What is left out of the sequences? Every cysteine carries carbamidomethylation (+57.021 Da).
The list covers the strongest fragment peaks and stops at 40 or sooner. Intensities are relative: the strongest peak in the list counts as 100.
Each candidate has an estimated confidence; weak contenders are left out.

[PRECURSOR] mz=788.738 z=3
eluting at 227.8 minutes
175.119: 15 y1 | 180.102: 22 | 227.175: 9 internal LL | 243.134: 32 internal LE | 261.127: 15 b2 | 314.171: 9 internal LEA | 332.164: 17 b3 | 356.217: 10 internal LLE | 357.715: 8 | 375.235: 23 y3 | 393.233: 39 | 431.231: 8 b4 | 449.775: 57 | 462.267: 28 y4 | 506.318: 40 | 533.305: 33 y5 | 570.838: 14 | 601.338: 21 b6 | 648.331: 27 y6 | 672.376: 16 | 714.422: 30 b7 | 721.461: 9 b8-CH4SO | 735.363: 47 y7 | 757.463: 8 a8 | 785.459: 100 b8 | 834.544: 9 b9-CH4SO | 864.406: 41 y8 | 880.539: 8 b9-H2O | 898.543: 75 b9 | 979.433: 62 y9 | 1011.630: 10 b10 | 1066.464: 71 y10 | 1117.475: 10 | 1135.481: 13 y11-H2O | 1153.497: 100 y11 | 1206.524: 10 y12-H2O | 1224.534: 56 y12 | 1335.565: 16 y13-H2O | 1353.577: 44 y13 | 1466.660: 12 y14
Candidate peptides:
* LM[+15.9949]AVGLLALLEASSDESDASSLR	0.99
Modifications: oxidation on M2
Formula: C99H170N26O38S
Matched intensity: 82%
Backbone bonds with an ion: 19 of 22
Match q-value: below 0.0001
Precursor neutral mass: 2363.192 Da
Order not fixed by the main ion series: L1-M2, G5-L6, S21-L22

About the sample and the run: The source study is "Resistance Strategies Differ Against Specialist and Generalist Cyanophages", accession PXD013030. Conditions of this sample: organism: Synechococcus; treatment: cyanophage infection. Proteolytic enzyme: trypsin. MS instrument: Q Exactive | fragmentation: HCD.